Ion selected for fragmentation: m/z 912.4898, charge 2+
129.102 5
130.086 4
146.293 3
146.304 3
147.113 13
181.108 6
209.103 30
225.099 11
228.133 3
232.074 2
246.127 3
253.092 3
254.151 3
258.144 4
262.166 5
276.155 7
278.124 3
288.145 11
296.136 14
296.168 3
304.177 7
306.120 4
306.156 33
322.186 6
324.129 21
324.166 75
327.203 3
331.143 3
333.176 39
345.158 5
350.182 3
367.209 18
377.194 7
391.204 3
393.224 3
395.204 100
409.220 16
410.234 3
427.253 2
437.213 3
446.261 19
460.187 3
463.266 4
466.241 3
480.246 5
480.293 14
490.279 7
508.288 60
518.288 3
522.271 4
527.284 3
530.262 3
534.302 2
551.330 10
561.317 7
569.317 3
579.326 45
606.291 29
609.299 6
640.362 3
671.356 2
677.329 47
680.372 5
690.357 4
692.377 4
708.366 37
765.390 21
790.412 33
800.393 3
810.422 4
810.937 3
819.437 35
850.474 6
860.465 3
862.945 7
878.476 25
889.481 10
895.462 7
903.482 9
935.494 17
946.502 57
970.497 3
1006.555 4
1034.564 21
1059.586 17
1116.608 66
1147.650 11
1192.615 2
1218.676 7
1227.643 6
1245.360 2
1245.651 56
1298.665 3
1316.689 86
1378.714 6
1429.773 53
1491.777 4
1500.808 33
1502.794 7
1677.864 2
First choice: VSHALAEGLGVIAC(cam)IGEK [high]
Elemental formula: C79H134N22O25S
Precursor mass error: +2.2 ppm
Share of listed intensity explained: 89%
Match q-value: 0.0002
Protein's organism: Mus musculus
Precursor neutral mass: 1822.965 Da
Residues the ladder does not order: V1-S2
Peaks accounted for: 395.204 b4, 1316.689 y13, 324.166 b3, 1116.608 y11, 508.288 b5, 946.502 y9, 1245.651 y12, 1429.773 y14, 677.329 y6, 579.326 b6, 333.176 y3, 708.366 b7, 819.437 y16++, 1500.808 y15, 790.412 y7, 306.156 b3-H2O, 209.103 int HA, 606.291 y5, 878.476 b9, 765.390 b8, 1034.564 b11, 446.261 y4, 367.209 a4, 935.494 b10, 1059.586 y10, 409.220 int SHAL, 296.136 int SHA, 480.293 a5, 147.113 y1, 225.099 int SH, 1147.650 b12, 889.481 y8, 551.330 a6, 903.482 prec-H2O++, 1218.676 b13, 490.279 b5-H2O, 276.155 y2, 377.194 b4-H2O, 561.317 b6-H2O, 1227.643 y12-H2O, 850.474 a9, 322.186 int HAL, 181.108 int HA-CO, 1378.714 b14, 129.102 y1-H2O, 680.372 a7, 345.158 int IAC(cam), 690.357 b7-H2O, 130.086 y1-NH3, 258.144 y2-H2O, 393.224 int HALA, 278.124 int SHA-H2O, 860.465 b9-H2O, 331.143 int C(cam)IG, 327.203 int GLGV, 296.168 a3, 460.187 int C(cam)IGE, 228.133 int GLG, 1298.665 y13-H2O, 1677.864 b17, 232.074 int AC(cam)

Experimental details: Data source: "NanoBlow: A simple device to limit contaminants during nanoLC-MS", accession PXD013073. Source organism: Mus musculus. Experimental condition: material: brain tryptic digest; dose: 500 ng peptide injected. Proteolytic enzyme: trypsin. Recorded with HCD fragmentation (instrument: Q Exactive).